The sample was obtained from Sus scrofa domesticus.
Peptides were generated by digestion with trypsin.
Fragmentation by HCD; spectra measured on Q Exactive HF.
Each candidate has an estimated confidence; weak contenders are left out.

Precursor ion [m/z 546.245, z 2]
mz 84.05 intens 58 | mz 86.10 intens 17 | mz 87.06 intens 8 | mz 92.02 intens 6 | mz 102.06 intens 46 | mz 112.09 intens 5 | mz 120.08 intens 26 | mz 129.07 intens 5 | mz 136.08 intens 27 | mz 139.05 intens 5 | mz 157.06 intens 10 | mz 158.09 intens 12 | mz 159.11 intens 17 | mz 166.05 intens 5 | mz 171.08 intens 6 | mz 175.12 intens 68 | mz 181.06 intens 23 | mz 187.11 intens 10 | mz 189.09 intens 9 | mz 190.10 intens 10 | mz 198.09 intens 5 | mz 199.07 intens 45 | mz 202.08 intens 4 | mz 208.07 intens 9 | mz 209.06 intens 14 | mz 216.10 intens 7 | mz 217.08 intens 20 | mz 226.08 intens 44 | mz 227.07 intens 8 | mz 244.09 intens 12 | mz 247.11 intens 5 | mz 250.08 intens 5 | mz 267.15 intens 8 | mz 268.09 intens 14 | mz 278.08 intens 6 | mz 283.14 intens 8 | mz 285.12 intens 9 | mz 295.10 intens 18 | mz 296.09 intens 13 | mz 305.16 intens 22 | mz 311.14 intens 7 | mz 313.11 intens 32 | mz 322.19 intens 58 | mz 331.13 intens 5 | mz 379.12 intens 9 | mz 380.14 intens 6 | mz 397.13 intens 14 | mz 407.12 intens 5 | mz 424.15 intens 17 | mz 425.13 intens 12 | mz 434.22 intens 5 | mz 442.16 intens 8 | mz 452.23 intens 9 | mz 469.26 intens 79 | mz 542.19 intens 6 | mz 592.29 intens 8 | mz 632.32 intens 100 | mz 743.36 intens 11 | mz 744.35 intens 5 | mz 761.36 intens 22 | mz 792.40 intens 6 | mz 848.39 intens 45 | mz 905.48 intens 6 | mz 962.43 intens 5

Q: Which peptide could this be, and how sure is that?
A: ENSEYFFR - secure, 99%

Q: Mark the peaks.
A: 84.05 (E-H2O immonium) | 87.06 (N immonium) | 102.06 (a_1) | 112.09 (R-NH3 immonium) | 120.08 (F immonium) | 136.08 (Y immonium) | 158.09 (y_1-NH3) | 175.12 (y_1) | 189.09 (int(SE-CO)) | 199.07 (int(SE-H2O)) | 202.08 (int(NS)) | 216.10 (a_2) | 217.08 (int(SE)) | 226.08 (b_2-H2O) | 227.07 (b_2-NH3) | 244.09 (b_2) | 283.14 (int(YF-CO)) | 305.16 (y_2-NH3) | 311.14 (int(YF)) | 313.11 (b_3-H2O) | 322.19 (y_2) | 331.13 (b_3) | 380.14 (int(SEY)) | 442.16 (b_4-H2O) | 452.23 (y_3-NH3) | 469.26 (y_3) | 632.32 (y_4) | 743.36 (y_5-H2O) | 761.36 (y_5) | 848.39 (y_6)

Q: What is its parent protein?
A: Titin (A0A480SN35), residues 21214 to 21221; it is shared, with other genes numbering 18.

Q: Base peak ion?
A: m/z 632.32 is identified as y_4, representing the last 4 residues (YFFR), charge 1+.